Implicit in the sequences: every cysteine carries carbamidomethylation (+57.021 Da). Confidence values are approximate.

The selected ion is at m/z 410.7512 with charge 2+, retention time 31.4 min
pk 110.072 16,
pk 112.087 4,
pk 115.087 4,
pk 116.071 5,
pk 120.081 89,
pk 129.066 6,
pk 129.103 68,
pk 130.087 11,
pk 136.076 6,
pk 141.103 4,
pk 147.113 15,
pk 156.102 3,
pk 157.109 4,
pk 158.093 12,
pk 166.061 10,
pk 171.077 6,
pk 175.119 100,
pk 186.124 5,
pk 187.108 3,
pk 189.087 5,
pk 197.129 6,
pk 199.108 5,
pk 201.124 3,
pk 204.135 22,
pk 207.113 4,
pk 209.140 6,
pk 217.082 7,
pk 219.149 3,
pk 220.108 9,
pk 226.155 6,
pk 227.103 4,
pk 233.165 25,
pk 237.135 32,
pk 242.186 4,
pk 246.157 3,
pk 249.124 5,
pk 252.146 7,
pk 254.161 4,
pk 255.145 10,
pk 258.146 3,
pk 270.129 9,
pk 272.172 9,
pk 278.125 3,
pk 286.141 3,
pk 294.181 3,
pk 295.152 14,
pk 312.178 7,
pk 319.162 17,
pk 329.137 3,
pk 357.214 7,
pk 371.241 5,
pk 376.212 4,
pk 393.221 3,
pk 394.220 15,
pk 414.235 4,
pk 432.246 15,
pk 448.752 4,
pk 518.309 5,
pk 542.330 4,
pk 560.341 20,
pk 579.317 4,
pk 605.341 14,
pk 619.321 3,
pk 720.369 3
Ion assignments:
mz,ion
147.113,y1
204.135,y2
319.162,y3
432.246,y4
560.341,y5
129.103,y1-18
130.087,y1-17
186.124,y2-18
187.108,y2-17
414.235,y4-18
542.330,y5-18
371.241,b3-18
233.165,a2
286.141,internal IDG
357.214,internal KID
120.081,imm. F
Sequence: FIKIDGK
Conf.: 90%
Also possible: none found
Chemical formula: C39H65N9O10 | Calculated monoisotopic mass: 819.4854 Da | Matched intensity: 43% | Order taken from the database: F1-I2

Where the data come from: Sample organism: Mus musculus. Conditions of this sample: strain: C57BL/6J; material: isolated lung alveolar type 2 cells; genotype: Sftpc I73T knock-in (I73T/CreERT). Digestion: trypsin. Spectra were recorded on Q Exactive HF using HCD fragmentation.